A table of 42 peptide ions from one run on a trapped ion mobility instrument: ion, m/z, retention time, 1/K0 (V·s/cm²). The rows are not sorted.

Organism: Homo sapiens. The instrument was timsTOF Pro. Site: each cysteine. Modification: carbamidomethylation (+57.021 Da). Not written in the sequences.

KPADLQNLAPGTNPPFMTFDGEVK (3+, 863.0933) RT 75.4 min; 1/K0 = 0.980
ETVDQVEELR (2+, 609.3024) RT 40.8 min; 1/K0 = 0.925
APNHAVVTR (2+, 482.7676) RT 2.4 min; 1/K0 = 0.828
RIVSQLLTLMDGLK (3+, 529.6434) RT 83.7 min; 1/K0 = 0.814
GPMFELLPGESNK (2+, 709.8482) RT 68.1 min; 1/K0 = 1.000
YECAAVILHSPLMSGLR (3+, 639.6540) RT 73.3 min; 1/K0 = 0.871
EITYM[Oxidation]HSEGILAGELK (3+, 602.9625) RT 53.8 min; 1/K0 = 0.830
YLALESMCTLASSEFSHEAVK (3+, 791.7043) RT 78.2 min; 1/K0 = 1.046
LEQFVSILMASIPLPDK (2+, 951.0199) RT 108.2 min; 1/K0 = 1.144
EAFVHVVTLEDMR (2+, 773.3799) RT 62.8 min; 1/K0 = 1.046
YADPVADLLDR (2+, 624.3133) RT 72.3 min; 1/K0 = 0.931
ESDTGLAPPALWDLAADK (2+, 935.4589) RT 86.5 min; 1/K0 = 1.137
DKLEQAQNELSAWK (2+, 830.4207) RT 52.9 min; 1/K0 = 1.057
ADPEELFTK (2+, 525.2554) RT 48.1 min; 1/K0 = 0.840
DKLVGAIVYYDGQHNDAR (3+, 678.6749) RT 47.9 min; 1/K0 = 0.962
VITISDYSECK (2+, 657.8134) RT 42.9 min; 1/K0 = 0.955
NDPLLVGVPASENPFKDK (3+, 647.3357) RT 68.2 min; 1/K0 = 0.885
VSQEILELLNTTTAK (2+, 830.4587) RT 78.5 min; 1/K0 = 1.079
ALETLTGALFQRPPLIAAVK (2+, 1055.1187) RT 88.4 min; 1/K0 = 1.300
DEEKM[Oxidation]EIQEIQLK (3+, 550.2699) RT 44.3 min; 1/K0 = 0.816
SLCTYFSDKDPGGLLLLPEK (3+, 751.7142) RT 82.1 min; 1/K0 = 0.896
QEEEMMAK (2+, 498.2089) RT 18.4 min; 1/K0 = 0.846
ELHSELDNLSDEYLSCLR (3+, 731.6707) RT 76.3 min; 1/K0 = 0.916
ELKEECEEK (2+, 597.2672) RT 3.8 min; 1/K0 = 0.924
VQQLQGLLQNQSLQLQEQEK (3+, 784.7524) RT 67.8 min; 1/K0 = 0.967
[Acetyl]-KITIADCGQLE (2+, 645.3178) RT 59.2 min; 1/K0 = 0.931
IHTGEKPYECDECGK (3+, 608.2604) RT 18.7 min; 1/K0 = 0.829
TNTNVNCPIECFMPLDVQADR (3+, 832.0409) RT 82.4 min; 1/K0 = 0.940
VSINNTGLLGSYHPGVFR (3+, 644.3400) RT 65.1 min; 1/K0 = 0.957
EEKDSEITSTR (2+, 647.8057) RT 14.9 min; 1/K0 = 0.926
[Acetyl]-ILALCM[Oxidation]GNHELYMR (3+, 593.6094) RT 67.6 min; 1/K0 = 0.847
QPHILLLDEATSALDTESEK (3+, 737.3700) RT 79.1 min; 1/K0 = 0.950
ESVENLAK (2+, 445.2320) RT 25.5 min; 1/K0 = 0.814
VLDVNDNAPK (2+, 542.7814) RT 30.6 min; 1/K0 = 0.875
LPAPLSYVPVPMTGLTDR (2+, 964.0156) RT 94.2 min; 1/K0 = 1.134
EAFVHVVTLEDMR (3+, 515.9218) RT 62.7 min; 1/K0 = 0.804
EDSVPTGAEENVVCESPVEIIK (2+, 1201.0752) RT 71.4 min; 1/K0 = 1.326
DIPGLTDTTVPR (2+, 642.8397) RT 58.1 min; 1/K0 = 0.947
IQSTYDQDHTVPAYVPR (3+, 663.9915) RT 44.2 min; 1/K0 = 0.892
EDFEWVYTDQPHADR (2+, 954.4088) RT 57.0 min; 1/K0 = 1.132
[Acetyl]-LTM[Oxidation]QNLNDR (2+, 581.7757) RT 16.0 min; 1/K0 = 0.889
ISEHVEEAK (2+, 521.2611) RT 14.4 min; 1/K0 = 0.888